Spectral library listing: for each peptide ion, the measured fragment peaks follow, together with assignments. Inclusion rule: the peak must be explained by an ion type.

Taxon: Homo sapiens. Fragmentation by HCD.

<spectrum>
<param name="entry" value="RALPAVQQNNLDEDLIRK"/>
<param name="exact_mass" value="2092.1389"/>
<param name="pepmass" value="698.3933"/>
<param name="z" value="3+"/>
<mass>268.166 341.228 509.320 529.384 546.799 608.389 644.404 692.714 734.873 736.446 755.435 773.456 888.481 978.552 1001.562 1092.583 1115.606 1212.618 1229.652 1340.685 1357.715</mass>
<int>20 43 92 18 14 100 8 25 15 58 7 25 66 8 29 13 27 13 25 18 13</int>
<assignment>"internal PAV" "b3+" "b5+" "y4+" "b10++" "b6+" "y5+" "precursor-NH3+++" "y12-NH3++" "b7+" "y6-H2O+" "y6+" "y7+" "b9+" "y8+" "b10+" "y9+" "y10-NH3+" "y10+" "y11-NH3+" "y11+"</assignment>
</spectrum>
Probability correct: 99%

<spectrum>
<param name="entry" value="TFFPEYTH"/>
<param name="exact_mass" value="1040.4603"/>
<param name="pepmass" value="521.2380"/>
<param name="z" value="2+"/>
<mass>110.072 120.081 136.076 156.077 199.108 217.134 221.129 227.103 239.115 245.129 249.124 257.125 323.646 374.174 390.168 397.181 402.179 420.189 491.216 531.220 537.238 549.233 628.271 646.286 775.349 793.354</mass>
<int>8 28 1 19 3 2 100 12 5 2 37 14 20 3 8 5 2 11 8 4 2 6 4 46 4 22</int>
<assignment>"imm. H" "imm. F" "imm. Y" "y1+" "internal PE-CO" "internal FP-CO" "a2+" "internal PE" "y2-H2O+" "internal FP" "b2+" "y2+" "y5++" "internal FPE" "internal PEY" "y6++" "y3-H2O+" "y3+" "internal PEYT" "y4-H2O+" "internal FPEY" "y4+" "y5-H2O+" "y5+" "y6-H2O+" "y6+"</assignment>
</spectrum>
Probability correct: 99%

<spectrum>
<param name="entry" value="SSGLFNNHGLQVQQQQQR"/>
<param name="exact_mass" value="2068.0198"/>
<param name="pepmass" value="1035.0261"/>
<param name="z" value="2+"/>
<mass>175.119 232.093 252.110 431.238 492.244 559.302 675.352 687.360 789.404 815.416 829.403 857.396 862.937 947.987 1009.492 1026.016 1026.512 1042.532 1212.654 1254.641 1349.706 1463.752</mass>
<int>17 3 3 5 4 12 9 14 8 36 6 20 15 17 6 24 100 28 71 16 28 6</int>
<assignment>"y1+" "b3+" "internal NH" "y3+" "b5+" "y4+" "y11++" "y5+" "y13++" "y6+" "a8+" "b8+" "y14++" "y16++" "b10-H2O+" "precursor-H2O++" "precursor-NH3++" "y8+" "y10+" "b12+" "y11+" "y12+"</assignment>
</spectrum>
Probability correct: 99%